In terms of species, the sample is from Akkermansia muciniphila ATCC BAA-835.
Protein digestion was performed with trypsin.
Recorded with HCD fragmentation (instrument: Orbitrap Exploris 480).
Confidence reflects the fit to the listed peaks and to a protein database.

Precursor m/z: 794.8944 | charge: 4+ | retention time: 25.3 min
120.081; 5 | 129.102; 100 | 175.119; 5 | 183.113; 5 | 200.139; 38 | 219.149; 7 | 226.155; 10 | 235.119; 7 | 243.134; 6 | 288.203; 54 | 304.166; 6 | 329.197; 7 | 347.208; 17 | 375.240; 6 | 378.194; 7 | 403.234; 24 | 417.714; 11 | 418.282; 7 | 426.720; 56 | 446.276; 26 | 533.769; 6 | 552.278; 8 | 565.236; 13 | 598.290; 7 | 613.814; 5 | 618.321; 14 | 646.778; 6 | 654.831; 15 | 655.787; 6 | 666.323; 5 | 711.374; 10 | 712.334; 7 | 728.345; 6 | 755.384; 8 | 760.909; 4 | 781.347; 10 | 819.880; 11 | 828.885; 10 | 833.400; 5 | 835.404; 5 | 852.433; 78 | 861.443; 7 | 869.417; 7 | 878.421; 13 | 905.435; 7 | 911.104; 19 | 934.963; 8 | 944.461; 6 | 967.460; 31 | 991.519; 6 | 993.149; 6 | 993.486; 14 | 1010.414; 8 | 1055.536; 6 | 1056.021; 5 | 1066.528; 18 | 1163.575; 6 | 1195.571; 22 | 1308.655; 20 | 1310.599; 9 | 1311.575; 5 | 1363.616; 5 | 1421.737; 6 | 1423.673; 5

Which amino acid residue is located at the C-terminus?
Arginine (R)

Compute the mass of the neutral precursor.
M = (m/z − 1.00728) × 4 = 3175.548 Da.

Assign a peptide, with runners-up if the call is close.
1) AKFVPKGGPDGGDGGDGGSVILEVDPHTNDLR, probability 0.99

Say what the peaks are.
imm F 120.081 | y1 175.119 | b2-NH3 183.113 | b2 200.139 | PK internal 226.155 | PH internal 235.119 | LE internal 243.134 | y2 288.203 | b3-H2O 329.197 | b3 347.208 | KFV internal 375.240 | y6^2 378.194 | y3 403.234 | y7-H2O^2 417.714 | a4 418.282 | y7^2 426.720 | b4 446.276 | y9^2 533.769 | PKGGPD internal 552.278 | PHTND internal 565.236 | y10^2 598.290 | b13^2 613.814 | y5 618.321 | y11^2 654.831 | y12^2 711.374 | b16^2 728.345 | y6 755.384 | y13^2 760.909 | b19-H2O^2 819.880 | b19^2 828.885 | y7-NH3 835.404 | y7 852.433 | y16^2 861.443 | b20-H2O^2 869.417 | b20^2 878.421 | y28^3 911.104 | b21^2 934.963 | y8 967.460 | y30^3 993.149 | y30^3+i 993.486 | b23^2 1056.021 | y9 1066.528 | y10 1195.571 | y11 1308.655 | y12 1421.737

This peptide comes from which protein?
GTPase Obg (obg, B2UQ30), residues 25 to 56.

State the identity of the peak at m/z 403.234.
At m/z 403.234: y3, corresponding to the last 3 residues (DLR), charge 1+.

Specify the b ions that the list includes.
b2, b3, b4, b13, b16, b19, b20, b21 and b23.

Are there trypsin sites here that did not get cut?
Uncut after K2 and K6; total 2.